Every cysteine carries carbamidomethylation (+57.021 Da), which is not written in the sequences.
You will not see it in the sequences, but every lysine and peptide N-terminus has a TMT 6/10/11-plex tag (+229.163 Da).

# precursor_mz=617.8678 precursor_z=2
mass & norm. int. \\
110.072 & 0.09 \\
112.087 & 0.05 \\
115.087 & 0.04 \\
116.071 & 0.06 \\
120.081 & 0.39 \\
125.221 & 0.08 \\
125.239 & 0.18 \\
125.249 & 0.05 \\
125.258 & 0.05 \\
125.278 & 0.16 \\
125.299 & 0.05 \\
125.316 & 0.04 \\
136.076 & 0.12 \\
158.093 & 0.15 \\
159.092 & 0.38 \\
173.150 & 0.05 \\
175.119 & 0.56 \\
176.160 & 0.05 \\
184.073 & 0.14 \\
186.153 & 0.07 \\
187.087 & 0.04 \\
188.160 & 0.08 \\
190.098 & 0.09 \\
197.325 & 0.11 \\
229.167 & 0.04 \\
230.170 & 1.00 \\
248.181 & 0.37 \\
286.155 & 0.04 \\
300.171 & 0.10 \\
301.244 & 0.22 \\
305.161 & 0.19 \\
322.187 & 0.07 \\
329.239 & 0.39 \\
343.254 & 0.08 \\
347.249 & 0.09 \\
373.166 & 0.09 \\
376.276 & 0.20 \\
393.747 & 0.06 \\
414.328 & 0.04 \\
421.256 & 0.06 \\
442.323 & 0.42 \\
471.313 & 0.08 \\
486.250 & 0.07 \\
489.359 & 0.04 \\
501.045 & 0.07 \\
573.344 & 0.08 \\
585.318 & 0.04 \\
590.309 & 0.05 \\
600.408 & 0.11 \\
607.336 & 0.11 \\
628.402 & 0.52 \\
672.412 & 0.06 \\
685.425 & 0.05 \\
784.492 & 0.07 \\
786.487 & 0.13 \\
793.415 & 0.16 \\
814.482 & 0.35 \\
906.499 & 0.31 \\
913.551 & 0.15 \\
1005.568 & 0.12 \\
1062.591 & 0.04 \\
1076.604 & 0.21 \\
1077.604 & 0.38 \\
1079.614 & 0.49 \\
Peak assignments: 112.087 immonium R-NH3; 120.081 immonium F; 158.093 y1-NH3; 159.092 immonium W; 175.119 y1; 230.170 cleaved tag; 286.155 internal WV; 300.171 internal LW; 301.244 a1; 305.161 y2-NH3; 322.187 y2; 329.239 b1; 373.166 internal WW; 414.328 a2; 421.256 y3; 442.323 b2; 486.250 internal LWW; 585.318 internal LWWV; 590.309 y4-NH3; 600.408 a3; 607.336 y4; 628.402 b3; 786.487 a4; 793.415 y5; 814.482 b4; 906.499 y6; 913.551 b5
Match: VLWWVFR (99%)
Calculated monoisotopic mass: 1233.7225 Da
Matched intensity: 60%
Bonds covered: 6 of 6
Source protein: GCN1 activator of EIF2AK4 (GCN1, A0A8C5CDD9)
Neutral mass: 1233.721 Da
Order not fixed by the main ion series: none

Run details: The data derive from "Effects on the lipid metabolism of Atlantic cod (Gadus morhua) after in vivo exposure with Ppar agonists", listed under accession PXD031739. Organism of origin: Gadus morhua. Sample details: material: liver. The proteins had been digested by trypsin. Which instrument and fragmentation? Q Exactive and HCD.